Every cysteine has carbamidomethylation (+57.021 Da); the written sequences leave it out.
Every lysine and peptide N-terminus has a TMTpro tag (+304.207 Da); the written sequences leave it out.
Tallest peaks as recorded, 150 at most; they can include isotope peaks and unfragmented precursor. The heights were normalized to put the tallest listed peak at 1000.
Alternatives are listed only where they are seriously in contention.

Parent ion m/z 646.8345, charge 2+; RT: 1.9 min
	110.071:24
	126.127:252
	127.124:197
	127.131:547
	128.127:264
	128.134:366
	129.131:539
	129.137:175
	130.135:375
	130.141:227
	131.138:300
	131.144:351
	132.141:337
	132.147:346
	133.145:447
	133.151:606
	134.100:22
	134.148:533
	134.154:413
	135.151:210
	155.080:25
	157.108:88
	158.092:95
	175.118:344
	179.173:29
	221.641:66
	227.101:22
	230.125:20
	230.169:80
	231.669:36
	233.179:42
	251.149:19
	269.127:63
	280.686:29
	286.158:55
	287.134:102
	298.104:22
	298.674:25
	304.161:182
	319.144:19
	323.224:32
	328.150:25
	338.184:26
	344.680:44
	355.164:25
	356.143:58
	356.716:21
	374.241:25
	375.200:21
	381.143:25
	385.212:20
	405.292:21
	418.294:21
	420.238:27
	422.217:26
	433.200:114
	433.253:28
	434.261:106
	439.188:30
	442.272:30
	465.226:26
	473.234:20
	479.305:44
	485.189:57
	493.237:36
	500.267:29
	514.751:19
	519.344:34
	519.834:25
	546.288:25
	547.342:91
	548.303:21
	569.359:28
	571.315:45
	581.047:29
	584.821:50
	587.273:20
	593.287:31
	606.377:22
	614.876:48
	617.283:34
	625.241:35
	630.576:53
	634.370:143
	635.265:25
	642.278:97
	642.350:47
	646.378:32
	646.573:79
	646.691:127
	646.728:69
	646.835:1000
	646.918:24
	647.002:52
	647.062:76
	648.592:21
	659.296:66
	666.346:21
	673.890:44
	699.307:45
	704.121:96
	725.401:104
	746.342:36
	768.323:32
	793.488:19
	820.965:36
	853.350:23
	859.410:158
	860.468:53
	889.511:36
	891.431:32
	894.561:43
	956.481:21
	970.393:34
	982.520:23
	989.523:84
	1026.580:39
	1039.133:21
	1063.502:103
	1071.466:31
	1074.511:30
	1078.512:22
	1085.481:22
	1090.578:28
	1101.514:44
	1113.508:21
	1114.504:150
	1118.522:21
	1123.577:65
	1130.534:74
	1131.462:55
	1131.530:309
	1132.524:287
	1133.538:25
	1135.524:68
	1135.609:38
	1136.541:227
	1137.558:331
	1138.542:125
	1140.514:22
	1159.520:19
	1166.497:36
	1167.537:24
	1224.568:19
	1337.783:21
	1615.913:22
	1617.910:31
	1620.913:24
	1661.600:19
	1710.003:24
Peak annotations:
m/z 175.118: y1 +R
m/z 304.161: y2 +E
m/z 433.200: y3 +E
m/z 659.296: y5 +PE
m/z 746.342: y6 +S
m/z 859.410: y7 +L
m/z 434.261: b1 +E
m/z 547.342: b2 +L
m/z 634.370: b3 +S
m/z 860.468: b5 +PE
m/z 989.523: b6 +E
m/z 157.108: y1-H2O
m/z 158.092: y1-NH3
m/z 287.134: y2-NH3
m/z 642.278: y5-NH3
m/z 519.344: a2
m/z 606.377: a3
m/z 646.835: p++
m/z 356.143: internal PEE
m/z 485.189: internal PEEE
m/z 126.127: reporter
m/z 127.124: reporter
m/z 127.131: reporter
m/z 128.127: reporter
m/z 128.134: reporter
m/z 129.131: reporter
m/z 129.137: reporter
m/z 130.135: reporter
m/z 130.141: reporter
m/z 131.138: reporter
m/z 131.144: reporter
m/z 132.141: reporter
m/z 132.147: reporter
m/z 133.145: reporter
m/z 133.151: reporter
m/z 134.148: reporter
m/z 134.154: reporter
m/z 135.151: reporter
Best candidate: ELSPEEER (confidence 0.99)
Theoretical neutral mass: 1291.6581 Da | Bonds covered: 6 of 7 | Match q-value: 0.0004 | Protein's organism: Homo sapiens

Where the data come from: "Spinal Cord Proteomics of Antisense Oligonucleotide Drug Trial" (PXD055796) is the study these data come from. The sample under study is from Homo sapiens. Conditions of this sample: run type: fraction series; material: spinal cord tissue; extract: high-pH reversed-phase peptide fraction; fraction: 23. enzyme=trypsin. Spectra were recorded on Orbitrap Astral using HCD fragmentation.